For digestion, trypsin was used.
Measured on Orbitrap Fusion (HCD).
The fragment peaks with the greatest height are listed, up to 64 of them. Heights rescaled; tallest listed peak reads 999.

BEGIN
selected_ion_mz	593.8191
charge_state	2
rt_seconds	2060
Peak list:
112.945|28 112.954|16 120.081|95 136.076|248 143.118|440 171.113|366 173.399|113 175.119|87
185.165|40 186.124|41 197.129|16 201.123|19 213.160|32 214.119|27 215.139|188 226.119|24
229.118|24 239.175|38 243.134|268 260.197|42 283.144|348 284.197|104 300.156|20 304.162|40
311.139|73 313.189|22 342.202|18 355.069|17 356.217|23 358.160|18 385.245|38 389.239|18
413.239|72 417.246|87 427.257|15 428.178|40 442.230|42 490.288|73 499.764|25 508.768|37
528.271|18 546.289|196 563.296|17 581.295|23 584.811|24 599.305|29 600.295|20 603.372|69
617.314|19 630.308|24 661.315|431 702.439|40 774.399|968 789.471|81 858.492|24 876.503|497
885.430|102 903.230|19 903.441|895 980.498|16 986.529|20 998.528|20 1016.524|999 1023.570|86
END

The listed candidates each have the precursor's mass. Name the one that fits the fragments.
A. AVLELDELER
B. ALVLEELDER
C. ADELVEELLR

Option A.

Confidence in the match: 0.99
Annotated peaks:
175.119: y1 +R
304.162: y2 +E
417.246: y3 +L
546.289: y4 +E
661.315: y5 +D
774.399: y6 +L
903.441: y7 +E
1016.524: y8 +L
508.768: y8(2+)
171.113: b2 +AV
284.197: b3 +L
413.239: b4 +E
885.430: y7-H2O
499.764: y8-H2O(2+)
143.118: a2
385.245: a4
584.811: parent-H2O(2+)
185.165: internal VL-CO
201.123: internal LD-CO
213.160: internal VL
215.139: internal LE-CO
229.118: internal LD
243.134: internal LE
342.202: internal VLE
356.217: internal LEL
358.160: internal ELD